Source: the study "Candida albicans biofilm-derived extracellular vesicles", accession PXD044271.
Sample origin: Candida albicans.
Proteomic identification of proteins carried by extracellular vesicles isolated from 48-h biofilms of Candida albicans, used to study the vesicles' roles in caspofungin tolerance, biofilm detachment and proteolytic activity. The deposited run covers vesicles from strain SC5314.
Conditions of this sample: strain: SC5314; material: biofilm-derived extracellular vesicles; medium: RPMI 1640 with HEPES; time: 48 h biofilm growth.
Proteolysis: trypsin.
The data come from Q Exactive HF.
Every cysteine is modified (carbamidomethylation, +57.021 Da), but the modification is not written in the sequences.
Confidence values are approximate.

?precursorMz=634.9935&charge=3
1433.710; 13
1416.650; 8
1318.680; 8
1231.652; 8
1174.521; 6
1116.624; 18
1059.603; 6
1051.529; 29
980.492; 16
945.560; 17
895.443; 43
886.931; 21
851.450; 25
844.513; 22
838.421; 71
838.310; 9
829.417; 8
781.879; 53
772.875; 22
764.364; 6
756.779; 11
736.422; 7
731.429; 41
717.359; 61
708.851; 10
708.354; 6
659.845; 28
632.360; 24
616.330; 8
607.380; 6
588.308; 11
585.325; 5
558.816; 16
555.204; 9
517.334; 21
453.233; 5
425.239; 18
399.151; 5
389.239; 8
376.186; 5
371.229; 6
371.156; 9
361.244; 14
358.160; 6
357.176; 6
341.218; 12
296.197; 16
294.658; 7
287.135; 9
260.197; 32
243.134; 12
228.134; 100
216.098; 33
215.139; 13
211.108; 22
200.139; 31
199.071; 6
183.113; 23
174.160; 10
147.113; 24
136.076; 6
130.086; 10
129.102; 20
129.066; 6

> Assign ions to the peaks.
147.113 -> y1 +K | 260.197 -> y2 +I | 389.239 -> y3 +E | 517.334 -> y4 +K | 632.360 -> y5 +D | 731.429 -> y6 +V | 844.513 -> y7 +I | 945.560 -> y8 +T | 1059.603 -> y9 +N | 1116.624 -> y10 +G | 558.816 -> y10++ | 1231.652 -> y11 +D | 616.330 -> y11++ | 1318.680 -> y12 +S | 659.845 -> y12++ | 1433.710 -> y13 +D | 717.359 -> y13++ | 781.879 -> y14++ +E | 838.421 -> y15++ +L | 895.443 -> y16++ +N | 228.134 -> b2 +IN | 341.218 -> b3 +L | 129.102 -> y1-H2O | 130.086 -> y1-NH3 | 371.229 -> y3-H2O | 708.354 -> y13-H2O++ | 708.851 -> y13-NH3++ | 772.875 -> y14-H2O++ | 829.417 -> y15-H2O++ | 886.931 -> y16-NH3++ | 211.108 -> b2-NH3 | 453.233 -> b4-NH3 | 200.139 -> a2 | 215.139 -> internal TI | 216.098 -> internal NT | 243.134 -> internal LE | 357.176 -> internal NLE | 358.160 -> internal LED

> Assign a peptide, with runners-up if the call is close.
INLEDSDGNTIVDKEIK
Probability correct: 0.99